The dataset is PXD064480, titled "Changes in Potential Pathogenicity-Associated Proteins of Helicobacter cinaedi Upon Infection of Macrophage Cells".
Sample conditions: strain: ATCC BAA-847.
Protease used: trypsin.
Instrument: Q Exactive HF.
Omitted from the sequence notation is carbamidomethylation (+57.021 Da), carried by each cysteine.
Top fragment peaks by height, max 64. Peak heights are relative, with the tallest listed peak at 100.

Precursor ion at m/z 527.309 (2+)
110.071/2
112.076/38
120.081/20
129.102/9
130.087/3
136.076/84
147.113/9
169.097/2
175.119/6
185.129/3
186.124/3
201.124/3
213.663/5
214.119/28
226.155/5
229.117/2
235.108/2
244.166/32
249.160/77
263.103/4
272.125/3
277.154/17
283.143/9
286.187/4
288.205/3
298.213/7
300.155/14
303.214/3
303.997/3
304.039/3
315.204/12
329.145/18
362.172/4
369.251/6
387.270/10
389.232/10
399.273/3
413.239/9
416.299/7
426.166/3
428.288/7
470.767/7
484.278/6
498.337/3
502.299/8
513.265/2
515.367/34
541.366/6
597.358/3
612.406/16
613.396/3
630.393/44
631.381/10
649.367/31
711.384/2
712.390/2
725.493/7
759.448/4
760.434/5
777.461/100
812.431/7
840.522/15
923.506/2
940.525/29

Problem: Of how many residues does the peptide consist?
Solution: 8 residues.

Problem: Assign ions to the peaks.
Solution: y1 = 147.113, y2 = 303.214, y3 = 416.299, y4 = 515.367, y5 = 630.393, y6 = 777.461, y6++ = 389.232, y7 = 940.525, y7++ = 470.767, b2 = 277.154, y1-H2O = 129.102, y1-NH3 = 130.087, y2-NH3 = 286.187, y3-NH3 = 399.273, y4-NH3 = 498.337, y6-H2O = 759.448, y6-NH3 = 760.434, y7-NH3 = 923.506, a2 = 249.160, internal-FD-CO = 235.108, internal-FD = 263.103, internal-FDV = 362.172, internal-YFD = 426.166, Imm-F = 120.081, Imm-Y = 136.076

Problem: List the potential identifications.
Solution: LYFDVLRK
Confidence: 99%

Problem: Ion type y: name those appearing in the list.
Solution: y1, y2, y3, y4, y5, y6 and y7.